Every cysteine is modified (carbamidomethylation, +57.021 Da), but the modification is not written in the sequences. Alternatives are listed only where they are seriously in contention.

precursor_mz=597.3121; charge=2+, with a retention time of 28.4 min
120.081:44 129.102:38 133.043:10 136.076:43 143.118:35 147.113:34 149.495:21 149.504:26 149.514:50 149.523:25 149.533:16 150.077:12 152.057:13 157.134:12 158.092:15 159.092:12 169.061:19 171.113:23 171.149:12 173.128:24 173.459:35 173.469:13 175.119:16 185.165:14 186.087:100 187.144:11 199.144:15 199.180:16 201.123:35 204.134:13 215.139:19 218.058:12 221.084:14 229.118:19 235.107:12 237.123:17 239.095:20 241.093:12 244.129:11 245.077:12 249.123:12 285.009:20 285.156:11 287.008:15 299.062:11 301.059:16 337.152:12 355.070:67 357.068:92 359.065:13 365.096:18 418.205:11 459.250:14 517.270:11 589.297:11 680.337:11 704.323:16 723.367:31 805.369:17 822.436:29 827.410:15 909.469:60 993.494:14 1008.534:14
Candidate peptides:
- ANVSVYNIEGK	very strong, 99%
Modified residues: none
Chemical formula: C52H84N14O18
Calculated mass: 1192.6088 Da
Precursor error: +0.7 ppm
Explained intensity: 28%
Cleavages seen: 6 of 10
Assigned peaks:
129.102	y1-H2O
136.076	imm. Y
147.113	y1
158.092	a2
169.061	b2-NH3
186.087	b2
204.134	y2
285.156	b3
723.367	y6
822.436	y7
909.469	y8
1008.534	y9

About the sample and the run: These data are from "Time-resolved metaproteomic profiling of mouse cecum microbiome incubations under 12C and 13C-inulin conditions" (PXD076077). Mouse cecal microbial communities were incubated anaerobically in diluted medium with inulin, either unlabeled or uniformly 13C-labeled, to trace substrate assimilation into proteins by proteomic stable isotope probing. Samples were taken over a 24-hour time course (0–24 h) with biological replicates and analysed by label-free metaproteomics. Cleaved with trypsin. The instrument in this experiment was Orbitrap Fusion; ions were fragmented by HCD.